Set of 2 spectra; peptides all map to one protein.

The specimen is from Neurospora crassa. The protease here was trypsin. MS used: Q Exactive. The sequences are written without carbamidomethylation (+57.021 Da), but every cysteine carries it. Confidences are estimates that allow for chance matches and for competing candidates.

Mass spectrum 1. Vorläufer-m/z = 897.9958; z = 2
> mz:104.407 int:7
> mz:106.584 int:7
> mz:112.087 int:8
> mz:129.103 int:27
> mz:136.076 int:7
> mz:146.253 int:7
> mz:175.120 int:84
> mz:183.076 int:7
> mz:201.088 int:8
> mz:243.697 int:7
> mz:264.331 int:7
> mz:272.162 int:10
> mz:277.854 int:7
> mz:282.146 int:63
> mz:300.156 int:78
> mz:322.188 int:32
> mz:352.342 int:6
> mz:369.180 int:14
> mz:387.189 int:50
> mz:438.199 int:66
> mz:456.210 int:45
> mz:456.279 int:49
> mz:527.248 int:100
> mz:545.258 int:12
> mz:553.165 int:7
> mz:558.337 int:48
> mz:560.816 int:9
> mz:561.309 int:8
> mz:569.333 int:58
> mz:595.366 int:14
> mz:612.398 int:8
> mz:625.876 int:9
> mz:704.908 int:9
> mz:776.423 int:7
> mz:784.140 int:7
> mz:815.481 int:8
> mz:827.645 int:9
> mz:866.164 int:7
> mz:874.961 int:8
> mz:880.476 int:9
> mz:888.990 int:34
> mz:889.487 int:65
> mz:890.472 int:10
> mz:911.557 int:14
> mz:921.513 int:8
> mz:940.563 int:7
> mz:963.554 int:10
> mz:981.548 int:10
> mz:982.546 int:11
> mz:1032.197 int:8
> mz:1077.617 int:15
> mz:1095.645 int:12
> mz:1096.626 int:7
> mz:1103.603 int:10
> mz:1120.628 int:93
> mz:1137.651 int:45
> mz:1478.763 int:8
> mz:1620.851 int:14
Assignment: (ac)-ASVSSALPEGNKPALRR
Certainty: very high
Ions assigned:
112.087 → R-NH3 immonium
175.120 → y1
183.076 → b2-H2O
201.088 → b2
272.162 → a3
282.146 → b3-H2O
300.156 → b3
369.180 → b4-H2O
387.189 → b4
456.210 → b5-H2O
456.279 → y8^2
527.248 → b6-H2O
545.258 → b6
560.816 → y10-NH3^2
569.333 → y10^2
595.366 → y5-NH3
612.398 → y5
625.876 → y11^2
704.908 → y13^2
888.990 → p-H2O^2
889.487 → p-NH3^2
911.557 → y8
1120.628 → y10-NH3
1137.651 → y10

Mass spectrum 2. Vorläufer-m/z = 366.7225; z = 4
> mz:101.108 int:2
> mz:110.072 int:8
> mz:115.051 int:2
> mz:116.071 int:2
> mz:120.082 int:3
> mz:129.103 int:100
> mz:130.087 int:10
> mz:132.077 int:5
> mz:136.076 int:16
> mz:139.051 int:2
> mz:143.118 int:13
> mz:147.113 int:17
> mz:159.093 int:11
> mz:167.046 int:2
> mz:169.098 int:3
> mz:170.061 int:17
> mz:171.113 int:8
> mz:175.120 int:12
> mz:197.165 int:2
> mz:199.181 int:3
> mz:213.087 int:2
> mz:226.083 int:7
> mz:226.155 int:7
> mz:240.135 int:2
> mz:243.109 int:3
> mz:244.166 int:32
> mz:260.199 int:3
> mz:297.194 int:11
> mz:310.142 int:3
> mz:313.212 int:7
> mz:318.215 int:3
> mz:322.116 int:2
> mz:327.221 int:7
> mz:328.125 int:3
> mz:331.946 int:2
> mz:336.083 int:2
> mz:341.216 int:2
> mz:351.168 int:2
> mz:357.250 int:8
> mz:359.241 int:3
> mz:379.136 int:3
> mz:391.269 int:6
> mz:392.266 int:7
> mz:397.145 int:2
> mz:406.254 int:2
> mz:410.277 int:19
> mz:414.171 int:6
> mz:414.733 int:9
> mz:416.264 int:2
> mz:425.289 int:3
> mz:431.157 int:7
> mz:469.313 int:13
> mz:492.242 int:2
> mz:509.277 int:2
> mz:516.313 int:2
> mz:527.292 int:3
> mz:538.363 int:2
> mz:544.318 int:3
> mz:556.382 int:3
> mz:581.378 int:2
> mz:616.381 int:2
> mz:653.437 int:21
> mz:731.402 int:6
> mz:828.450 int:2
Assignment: NQNGLGVKPAKLPK
Certainty: very high
Ions assigned:
101.108 → K immonium
129.103 → y1-H2O
130.087 → y1-NH3
147.113 → y1
226.083 → b2-NH3
226.155 → y2-H2O
243.109 → b2
244.166 → y2
297.194 → internal KPA
313.212 → y9^3
327.221 → y6^2
357.250 → y3
391.269 → y7^2
397.145 → b4-NH3
410.277 → internal PAKL
414.171 → b4
425.289 → internal KPAK
469.313 → y9^2
556.382 → y5
653.437 → y6

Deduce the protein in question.
Delta-12 fatty acid desaturase (ods, Q7S463).

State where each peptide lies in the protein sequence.
ASVSSALPEGNKPALRR (2-18), NQNGLGVKPAKLPK (466-479).

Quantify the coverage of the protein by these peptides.
6% (31 of 481 residues).